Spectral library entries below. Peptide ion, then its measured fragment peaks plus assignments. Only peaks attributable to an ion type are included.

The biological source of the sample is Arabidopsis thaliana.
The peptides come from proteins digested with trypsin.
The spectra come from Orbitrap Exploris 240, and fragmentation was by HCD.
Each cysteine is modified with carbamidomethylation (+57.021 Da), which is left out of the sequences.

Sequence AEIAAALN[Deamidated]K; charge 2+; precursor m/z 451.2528
129.1026/16 y1-H2O
130.0864/6 y1-NH3
143.0817/7 int(AA)
147.1133/13 y1
157.1339/15 int(IA-CO)
173.0926/100 a2
185.1290/13 int(IA)
201.0877/85 b2
214.1194/13 int(AAA)
256.1665/7 int(IAA)
262.1406/21 y2
314.1734/9 b3
327.2032/13 int(IAAA)
375.2255/13 y3
446.2632/14 y4
517.2985/30 y5
588.3372/59 y6
701.4218/56 y7
Match probability: 0.99